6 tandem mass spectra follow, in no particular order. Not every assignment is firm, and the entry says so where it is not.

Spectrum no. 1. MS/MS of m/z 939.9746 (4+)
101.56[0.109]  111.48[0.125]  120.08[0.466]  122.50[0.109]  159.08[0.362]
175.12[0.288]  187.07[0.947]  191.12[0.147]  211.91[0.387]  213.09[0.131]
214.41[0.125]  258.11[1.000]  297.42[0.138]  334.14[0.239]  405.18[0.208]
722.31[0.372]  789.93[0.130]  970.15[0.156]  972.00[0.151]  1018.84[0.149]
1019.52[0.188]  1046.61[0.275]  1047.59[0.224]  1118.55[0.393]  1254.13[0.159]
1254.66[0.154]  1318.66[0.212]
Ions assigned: {"258.11": "b3", "187.07": "b2", "120.08": "imm. F", "159.08": "a2", "175.12": "y1", "1046.61": "y8", "334.14": "int FAD", "405.18": "b4", "1254.13": "y20++", "972.00": "y15++"}
Candidates:
* DAAFADIFTAVQQHAVEAERYDYVPLYEIQKR (prob. 0.60)

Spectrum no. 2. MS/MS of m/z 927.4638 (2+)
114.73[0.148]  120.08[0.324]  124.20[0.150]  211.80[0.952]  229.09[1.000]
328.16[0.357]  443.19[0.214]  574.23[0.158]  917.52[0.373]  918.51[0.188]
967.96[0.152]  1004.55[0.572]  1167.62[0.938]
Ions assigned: {"229.09": "b2", "1167.62": "y10", "1004.55": "y9", "917.52": "y8", "328.16": "b3", "120.08": "imm. F", "443.19": "b4", "574.23": "b5"}
Candidates:
* NNVDMIYSPTFVVQAR (prob. 0.90)
PTMs: none
Calculated monoisotopic mass: 1852.9142 Da
Precursor mass error: -0.6 ppm
Cleavages seen: 7 of 15
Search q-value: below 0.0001

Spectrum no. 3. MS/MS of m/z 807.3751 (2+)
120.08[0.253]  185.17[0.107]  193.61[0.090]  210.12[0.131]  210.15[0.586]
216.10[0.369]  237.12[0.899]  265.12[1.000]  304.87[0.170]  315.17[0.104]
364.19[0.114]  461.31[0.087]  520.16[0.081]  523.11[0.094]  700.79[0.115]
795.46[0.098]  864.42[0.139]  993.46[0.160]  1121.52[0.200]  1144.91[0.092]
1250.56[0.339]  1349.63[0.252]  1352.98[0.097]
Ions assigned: {"265.12": "b2", "237.12": "a2", "1250.56": "y10", "120.08": "imm. F", "1349.63": "y11", "1121.52": "y9", "993.46": "y8", "864.42": "y7", "364.19": "b3"}
Candidates:
* TYVEQEDAENLFR (prob. 0.90)
PTMs: none
Calculated monoisotopic mass: 1612.7369 Da
Precursor mass error: -0.8 ppm
Cleavages seen: 5 of 12
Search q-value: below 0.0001

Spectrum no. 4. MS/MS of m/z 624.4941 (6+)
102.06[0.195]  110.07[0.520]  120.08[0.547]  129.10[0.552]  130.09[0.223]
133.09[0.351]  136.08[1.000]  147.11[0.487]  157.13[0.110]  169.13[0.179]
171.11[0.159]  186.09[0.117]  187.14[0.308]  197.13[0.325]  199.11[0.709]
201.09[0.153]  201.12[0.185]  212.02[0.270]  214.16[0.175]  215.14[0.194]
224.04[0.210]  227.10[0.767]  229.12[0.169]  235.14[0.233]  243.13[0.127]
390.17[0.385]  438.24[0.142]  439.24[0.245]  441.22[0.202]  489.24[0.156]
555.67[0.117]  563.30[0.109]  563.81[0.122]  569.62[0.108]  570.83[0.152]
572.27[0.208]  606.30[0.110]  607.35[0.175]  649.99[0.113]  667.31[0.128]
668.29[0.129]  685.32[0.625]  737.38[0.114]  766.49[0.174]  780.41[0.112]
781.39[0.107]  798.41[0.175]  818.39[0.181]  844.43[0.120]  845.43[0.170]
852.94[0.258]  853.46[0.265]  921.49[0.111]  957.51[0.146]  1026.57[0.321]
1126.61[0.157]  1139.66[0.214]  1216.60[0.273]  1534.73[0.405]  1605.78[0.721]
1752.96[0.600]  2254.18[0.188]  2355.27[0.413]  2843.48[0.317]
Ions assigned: {"136.08": "imm. Y", "685.32": "b6", "129.10": "y1-H2O", "110.07": "imm. H", "147.11": "y1", "2355.27": "y21", "390.17": "int PEY", "1026.57": "y8", "2843.48": "y25", "130.09": "y1-NH3", "1139.66": "y9", "102.06": "imm. E", "2254.18": "y20", "798.41": "b7", "214.16": "a2", "766.49": "y6", "489.24": "int PEYV", "668.29": "b6-NH3", "667.31": "b6-H2O", "921.49": "y16++", "781.39": "b7-NH3"}
Candidates:
* QLAEENLTPEYVTIDIAHGHSNAVIEMIQHLKK (prob. 0.90)
PTMs: none
Calculated monoisotopic mass: 3740.9196 Da
Precursor mass error: +0.4 ppm
Cleavages seen: 10 of 32
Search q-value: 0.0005

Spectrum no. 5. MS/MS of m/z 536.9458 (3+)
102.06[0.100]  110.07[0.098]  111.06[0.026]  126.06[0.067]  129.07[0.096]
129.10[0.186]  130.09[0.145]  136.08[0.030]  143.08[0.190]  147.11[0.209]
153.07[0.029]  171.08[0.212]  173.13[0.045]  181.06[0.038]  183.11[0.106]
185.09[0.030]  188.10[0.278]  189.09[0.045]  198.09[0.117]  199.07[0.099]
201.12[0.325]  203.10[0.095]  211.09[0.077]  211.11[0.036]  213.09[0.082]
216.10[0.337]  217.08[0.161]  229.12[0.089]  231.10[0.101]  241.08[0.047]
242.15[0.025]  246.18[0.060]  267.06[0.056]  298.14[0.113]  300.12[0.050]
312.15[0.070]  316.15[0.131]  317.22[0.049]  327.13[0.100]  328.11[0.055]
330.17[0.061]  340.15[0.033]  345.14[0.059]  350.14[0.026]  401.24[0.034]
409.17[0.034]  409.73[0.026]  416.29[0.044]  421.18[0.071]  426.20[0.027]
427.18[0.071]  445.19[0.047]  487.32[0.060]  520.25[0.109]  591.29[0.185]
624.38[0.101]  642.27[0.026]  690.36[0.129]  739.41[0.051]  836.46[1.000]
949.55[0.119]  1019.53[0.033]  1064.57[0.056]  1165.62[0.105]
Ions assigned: {"836.46": "y8", "216.10": "b2", "201.12": "int VT", "188.10": "a2", "147.11": "y1", "129.10": "y1-H2O", "591.29": "int PDHAVA", "217.08": "int TD", "130.09": "y1-NH3", "316.15": "int VTD", "949.55": "y9", "198.09": "b2-H2O", "298.14": "int VTD-H2O", "520.25": "int PDHAV", "183.11": "int VT-H2O", "1165.62": "y11", "624.38": "y6", "231.10": "int TE", "327.13": "b3-H2O", "102.06": "imm. E", "199.07": "b2-NH3", "110.07": "imm. H", "203.10": "int TE-CO", "229.12": "int EV", "213.09": "int PD", "421.18": "int PDHA", "427.18": "b4-NH3", "312.15": "int TEV-H2O", "330.17": "int TEV", "246.18": "y2", "487.32": "y5", "345.14": "b3", "1064.57": "y10", "328.11": "b3-NH3", "739.41": "y7", "317.22": "y3", "445.19": "int EVTD", "189.09": "int TD-CO", "173.13": "int VT-CO", "416.29": "y4", "211.11": "int EV-H2O", "185.09": "int PD-CO", "426.20": "b4-H2O", "350.14": "int PDH", "642.27": "b6-H2O", "409.73": "y8-H2O++", "242.15": "int AVA"}
Candidates:
* NTEVTDIPDHAVAVK (prob. 0.99)
PTMs: none
Calculated monoisotopic mass: 1607.8155 Da
Precursor mass error: +0.0 ppm
Cleavages seen: 13 of 14
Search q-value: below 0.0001

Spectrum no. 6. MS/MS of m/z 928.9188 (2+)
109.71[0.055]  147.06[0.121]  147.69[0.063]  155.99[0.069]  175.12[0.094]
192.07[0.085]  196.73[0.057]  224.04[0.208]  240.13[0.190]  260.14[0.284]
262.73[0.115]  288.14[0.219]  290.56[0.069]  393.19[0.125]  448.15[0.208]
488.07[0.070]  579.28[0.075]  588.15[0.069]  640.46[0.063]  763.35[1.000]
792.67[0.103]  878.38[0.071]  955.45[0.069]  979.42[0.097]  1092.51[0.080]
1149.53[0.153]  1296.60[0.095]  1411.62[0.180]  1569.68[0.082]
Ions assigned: {"763.35": "y6", "260.14": "a2", "288.14": "b2", "448.15": "int C[+71.0371]GTD", "1411.62": "y12", "1149.53": "y10", "393.19": "y3", "979.42": "y8", "1296.60": "y11", "175.12": "y1", "1569.68": "y14", "1092.51": "y9", "579.28": "y4", "878.38": "y7"}
Candidates:
* IC[+71.0371]GTDFGLTDPSWMSR (prob. 0.90)

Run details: The material is from Bacillus subtilis subsp. subtilis str. 168. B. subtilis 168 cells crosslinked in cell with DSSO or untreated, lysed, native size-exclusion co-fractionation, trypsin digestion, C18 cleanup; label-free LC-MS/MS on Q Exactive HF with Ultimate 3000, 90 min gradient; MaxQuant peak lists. The protein sample was treated with trypsin for digestion.